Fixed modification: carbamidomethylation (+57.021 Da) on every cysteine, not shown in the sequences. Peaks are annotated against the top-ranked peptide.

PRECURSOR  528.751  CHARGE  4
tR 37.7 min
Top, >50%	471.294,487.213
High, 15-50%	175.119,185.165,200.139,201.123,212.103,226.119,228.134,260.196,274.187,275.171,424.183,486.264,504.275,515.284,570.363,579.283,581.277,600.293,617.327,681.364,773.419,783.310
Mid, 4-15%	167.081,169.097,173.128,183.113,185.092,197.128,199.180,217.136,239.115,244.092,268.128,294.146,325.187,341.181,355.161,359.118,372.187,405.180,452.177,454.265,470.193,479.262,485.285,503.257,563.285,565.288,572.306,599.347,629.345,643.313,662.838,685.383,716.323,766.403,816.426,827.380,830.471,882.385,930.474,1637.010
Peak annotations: 260.196 = y2+, 471.294 = y4+, 570.363 = y5+, 685.383 = y6+, 816.426 = y7+, 930.474 = y8+, 372.187 = b3+, 487.213 = b4+, 600.293 = b5+, 454.265 = y4-NH3+, 226.119 = b2-NH3+, 355.161 = b3-NH3+, 470.193 = b4-NH3+, 572.306 = a5+, 325.187 = internal-PNI, 359.118 = internal-NED
Candidate sequences: {"KNEDICPSTHNMDVPNIK": "almost certain"}
Formula: C87H142N26O31S2
Share of listed intensity explained: 35%
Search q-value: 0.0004
Precursor neutral mass: 2110.975 Da

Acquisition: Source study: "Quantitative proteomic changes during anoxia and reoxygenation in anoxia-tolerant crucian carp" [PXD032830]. Sample details: organism: Carassius carassius. Proteolysis was carried out with trypsin. These spectra were measured on Q Exactive.